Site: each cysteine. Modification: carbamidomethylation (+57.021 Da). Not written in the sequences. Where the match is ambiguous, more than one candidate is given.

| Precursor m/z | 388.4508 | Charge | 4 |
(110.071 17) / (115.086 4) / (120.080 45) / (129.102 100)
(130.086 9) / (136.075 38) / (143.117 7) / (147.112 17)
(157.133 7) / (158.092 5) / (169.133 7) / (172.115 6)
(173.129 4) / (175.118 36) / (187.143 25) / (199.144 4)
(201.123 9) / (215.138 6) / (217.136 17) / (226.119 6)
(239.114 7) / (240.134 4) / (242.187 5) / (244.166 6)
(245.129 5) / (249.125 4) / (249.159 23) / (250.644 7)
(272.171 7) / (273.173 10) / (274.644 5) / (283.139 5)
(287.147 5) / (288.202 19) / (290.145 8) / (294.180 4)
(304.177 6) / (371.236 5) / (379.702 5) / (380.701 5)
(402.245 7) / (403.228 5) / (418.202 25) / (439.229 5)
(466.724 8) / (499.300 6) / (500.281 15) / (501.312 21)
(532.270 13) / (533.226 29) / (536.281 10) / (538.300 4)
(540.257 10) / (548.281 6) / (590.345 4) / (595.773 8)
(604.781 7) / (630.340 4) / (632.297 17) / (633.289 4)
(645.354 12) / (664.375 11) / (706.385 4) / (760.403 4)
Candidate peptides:
- TLKEFGDKVDGADR, high
PTMs: none | Calculated mass: 1549.7736 Da | Error: +0.3 ppm | Share of listed intensity explained: 31% | Backbone bonds with an ion: 10 of 13 | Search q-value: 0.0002
Explained peaks:
(110.071 17) ? / (115.086 4) ? / (120.080 45) immonium F / (129.102 100) ?
(130.086 9) ? / (136.075 38) ? / (143.117 7) ? / (147.112 17) ?
(157.133 7) ? / (158.092 5) y1-NH3 / (169.133 7) ? / (172.115 6) ?
(173.129 4) ? / (175.118 36) y1 / (187.143 25) a2 / (199.144 4) ?
(201.123 9) ? / (215.138 6) b2 / (217.136 17) ? / (226.119 6) ?
(239.114 7) ? / (240.134 4) ? / (242.187 5) ? / (244.166 6) ?
(245.129 5) ? / (249.125 4) ? / (249.159 23) ? / (250.644 7) ?
(272.171 7) ? / (273.173 10) ? / (274.644 5) ? / (283.139 5) ?
(287.147 5) ? / (288.202 19) ? / (290.145 8) y2 / (294.180 4) ?
(304.177 6) ? / (371.236 5) ? / (379.702 5) ? / (380.701 5) y7++
(402.245 7) ? / (403.228 5) ? / (418.202 25) y4 / (439.229 5) ?
(466.724 8) y9++ / (499.300 6) ? / (500.281 15) ? / (501.312 21) ?
(532.270 13) ? / (533.226 29) y5 / (536.281 10) ? / (538.300 4) ?
(540.257 10) y10++ / (548.281 6) ? / (590.345 4) ? / (595.773 8) y11-H2O++
(604.781 7) y11++ / (630.340 4) ? / (632.297 17) y6 / (633.289 4) ?
(645.354 12) ? / (664.375 11) ? / (706.385 4) ? / (760.403 4) ?

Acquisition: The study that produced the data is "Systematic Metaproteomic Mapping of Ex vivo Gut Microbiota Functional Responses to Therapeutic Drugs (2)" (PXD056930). The sample: organism: human gut metagenome; material: feces (ex vivo cultured gut microbiota). The protease here was trypsin. The spectra come from Orbitrap Exploris 480, and fragmentation was by HCD.